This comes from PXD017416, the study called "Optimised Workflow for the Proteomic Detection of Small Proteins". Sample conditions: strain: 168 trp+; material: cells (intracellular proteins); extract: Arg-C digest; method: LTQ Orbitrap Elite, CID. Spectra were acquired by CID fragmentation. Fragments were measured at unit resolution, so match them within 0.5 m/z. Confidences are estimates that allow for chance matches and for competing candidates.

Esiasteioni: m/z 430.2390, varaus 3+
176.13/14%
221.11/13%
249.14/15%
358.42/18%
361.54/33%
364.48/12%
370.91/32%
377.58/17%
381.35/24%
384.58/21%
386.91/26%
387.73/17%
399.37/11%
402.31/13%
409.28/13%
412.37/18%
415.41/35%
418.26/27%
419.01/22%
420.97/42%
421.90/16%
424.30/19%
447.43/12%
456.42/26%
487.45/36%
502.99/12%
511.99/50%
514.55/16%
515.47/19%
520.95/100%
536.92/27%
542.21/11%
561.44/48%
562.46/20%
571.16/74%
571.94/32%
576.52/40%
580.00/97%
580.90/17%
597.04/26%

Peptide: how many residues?
Residues: 11.

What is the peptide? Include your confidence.
1. FTEHTSAIKVR (prob. 99%)

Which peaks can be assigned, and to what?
[(221.11, "a2"), (249.14, "b2"), (402.31, "y3"), (424.30, "parent-H2O^3"), (456.42, "y8^2"), (515.47, "y4"), (520.95, "y9^2"), (571.16, "y10^2")]

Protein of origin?
Transcription attenuation protein MtrB (mtrB, P19466), residues 48 to 58.

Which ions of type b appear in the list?
b2.

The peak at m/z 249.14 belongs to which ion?
The ion b2 accounts for m/z 249.14: the first 2 residues (FT), charge 1+.